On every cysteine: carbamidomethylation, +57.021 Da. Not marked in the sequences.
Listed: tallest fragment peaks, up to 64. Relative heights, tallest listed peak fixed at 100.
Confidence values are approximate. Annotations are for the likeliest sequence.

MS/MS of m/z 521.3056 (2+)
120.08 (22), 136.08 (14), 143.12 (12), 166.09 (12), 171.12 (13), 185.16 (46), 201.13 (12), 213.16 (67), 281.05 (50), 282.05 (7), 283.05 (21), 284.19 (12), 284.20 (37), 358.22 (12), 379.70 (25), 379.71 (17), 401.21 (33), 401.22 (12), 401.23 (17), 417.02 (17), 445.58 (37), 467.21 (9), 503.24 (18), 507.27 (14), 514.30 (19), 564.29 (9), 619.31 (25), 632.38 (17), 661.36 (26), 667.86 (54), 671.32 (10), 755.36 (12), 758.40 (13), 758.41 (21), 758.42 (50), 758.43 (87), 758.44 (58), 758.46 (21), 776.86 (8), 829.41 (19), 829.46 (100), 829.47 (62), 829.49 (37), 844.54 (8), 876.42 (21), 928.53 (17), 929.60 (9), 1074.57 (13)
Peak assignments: 401.21 (y3) | 514.30 (y4) | 661.36 (y5) | 758.42 (y6) | 379.71 (y6++) | 829.46 (y7) | 928.53 (y8) | 213.16 (b2) | 284.20 (b3) | 185.16 (a2)
Sequence: IVAPFLPER (very strong, 99%)
PTMs: none
Chemical formula: C50H80N12O12
Error: -5.0 ppm
Backbone bonds with an ion: 6 of 8
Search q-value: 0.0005
From protein: TROVE domain-containing protein (T265_00630, A0A075A2B9)
Order not fixed by the main ion series: P7-R9

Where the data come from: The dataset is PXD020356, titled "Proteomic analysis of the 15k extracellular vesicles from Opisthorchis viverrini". Species sampled: Opisthorchis viverrini. Conditions of this sample: material: extracellular vesicles pelleting at 15,000 g (microvesicles); extract: EV cargo (luminal) proteins. Cleavage enzyme: trypsin. The measurements were made on TripleTOF 6600.